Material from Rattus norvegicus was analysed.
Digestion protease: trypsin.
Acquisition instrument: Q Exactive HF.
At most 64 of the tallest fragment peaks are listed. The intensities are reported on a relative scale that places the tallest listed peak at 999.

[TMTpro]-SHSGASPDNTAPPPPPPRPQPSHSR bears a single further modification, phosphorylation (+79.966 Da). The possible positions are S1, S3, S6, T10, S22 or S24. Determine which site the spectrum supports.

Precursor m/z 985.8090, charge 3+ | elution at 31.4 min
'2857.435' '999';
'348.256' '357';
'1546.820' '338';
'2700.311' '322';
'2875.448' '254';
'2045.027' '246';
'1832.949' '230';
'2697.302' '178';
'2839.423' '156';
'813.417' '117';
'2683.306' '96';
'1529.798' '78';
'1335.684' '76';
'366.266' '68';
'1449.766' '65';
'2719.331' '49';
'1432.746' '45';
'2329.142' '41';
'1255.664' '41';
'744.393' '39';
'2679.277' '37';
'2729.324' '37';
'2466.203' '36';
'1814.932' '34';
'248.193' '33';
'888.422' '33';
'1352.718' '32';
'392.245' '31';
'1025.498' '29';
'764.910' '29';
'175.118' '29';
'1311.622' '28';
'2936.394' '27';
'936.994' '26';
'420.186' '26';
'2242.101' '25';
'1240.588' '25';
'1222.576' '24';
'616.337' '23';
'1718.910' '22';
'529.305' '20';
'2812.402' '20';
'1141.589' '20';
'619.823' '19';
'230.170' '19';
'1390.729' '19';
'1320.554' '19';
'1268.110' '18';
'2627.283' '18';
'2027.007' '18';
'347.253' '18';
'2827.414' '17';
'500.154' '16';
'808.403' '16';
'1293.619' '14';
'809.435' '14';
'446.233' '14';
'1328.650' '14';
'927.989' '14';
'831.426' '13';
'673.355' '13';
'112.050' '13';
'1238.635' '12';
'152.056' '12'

Site assignment: S6 ([TMTpro]-SHSGAS[Phospho]PDNTAPPPPPPRPQPSHSR). Ion(s) b3 at 616.337, b4 at 673.355 and b5 at 744.393: match for S6, no match for S3. The signal assigned to y16 at 1718.910, y17 at 1832.949 and y19 at 2045.027 is compatible with S6 and not with T10. On the basis of b1 at 392.245, b3 at 616.337 and b5 at 744.393, the site that fits is S6, not S1.

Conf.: 98%
Explained peaks: {"1546.820": "y14", "2045.027": "y19", "1832.949": "y17", "813.417": "b6-H3PO4", "2683.306": "b24-H3PO4", "1529.798": "y14-NH3", "1335.684": "y12-NH3", "1449.766": "y13", "1432.746": "y13-NH3", "2329.142": "y23-H3PO4", "1255.664": "y11", "744.393": "b5", "2466.203": "y24-H3PO4", "1814.932": "y17-H2O", "1352.718": "y12", "392.245": "b1", "1025.498": "b8-H3PO4", "764.910": "y14-H2O++", "175.118": "y1", "1311.622": "b11-H3PO4", "2242.101": "y22-H3PO4", "1240.588": "b10-H3PO4", "616.337": "b3", "1718.910": "y16", "529.305": "b2", "1141.589": "y10-NH3", "619.823": "y11-NH3++", "1320.554": "b10-H2O", "2027.007": "y19-H2O", "808.403": "y7", "809.435": "y15++", "673.355": "b4", "1238.635": "y11-NH3"}